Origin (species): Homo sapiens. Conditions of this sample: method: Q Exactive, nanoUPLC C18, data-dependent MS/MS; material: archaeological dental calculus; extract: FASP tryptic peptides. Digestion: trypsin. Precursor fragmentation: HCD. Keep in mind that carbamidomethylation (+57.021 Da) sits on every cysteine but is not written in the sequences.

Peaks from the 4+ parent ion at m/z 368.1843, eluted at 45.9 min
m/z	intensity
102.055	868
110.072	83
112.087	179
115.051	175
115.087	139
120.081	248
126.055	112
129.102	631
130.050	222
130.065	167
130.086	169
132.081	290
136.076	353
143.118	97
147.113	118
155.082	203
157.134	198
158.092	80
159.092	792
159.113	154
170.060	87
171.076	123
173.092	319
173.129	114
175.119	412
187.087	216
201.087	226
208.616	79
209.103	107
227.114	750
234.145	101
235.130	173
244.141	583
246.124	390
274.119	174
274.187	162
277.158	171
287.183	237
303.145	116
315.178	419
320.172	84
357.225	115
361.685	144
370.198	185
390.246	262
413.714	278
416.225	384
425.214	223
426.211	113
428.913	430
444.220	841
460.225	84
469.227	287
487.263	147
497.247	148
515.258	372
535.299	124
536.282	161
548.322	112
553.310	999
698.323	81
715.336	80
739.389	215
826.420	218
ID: SRAEAESWYRSK
Estimated confidence: firm, 99%
Formula: C63H96N20O21
Calculated mass: 1468.7059 Da
Intensity explained: 71%
Cleavages seen: 10 of 11
Order taken from the database: S1-R2
Fragment matches: 102.06 [Imm-E], 112.09 [Imm-R-NH3], 129.10 [y1-H2O+], 130.09 [y1-NH3+], 136.08 [Imm-Y], 147.11 [y1+], 158.09 [b3++], 159.09 [Imm-W], 173.09 [internal AE-CO], 201.09 [internal AE], 227.11 [b2-NH3+], 234.15 [y2+], 244.14 [b2+], 246.12 [internal SW-CO], 274.12 [internal SW], 277.16 [y4++], 287.18 [a3+], 315.18 [b3+], 320.17 [internal YR], 361.69 [y5-NH3++], 370.20 [y5++], 390.25 [y3+], 413.71 [y6++], 416.23 [a4+], 426.21 [b4-H2O+], 444.22 [b4+], 469.23 [y7-H2O++], 487.26 [a5+], 497.25 [b5-H2O+], 515.26 [b5+], 535.30 [y4-H2O+], 536.28 [y4-NH3+], 553.31 [y4+], 739.39 [y5+], 826.42 [y6+]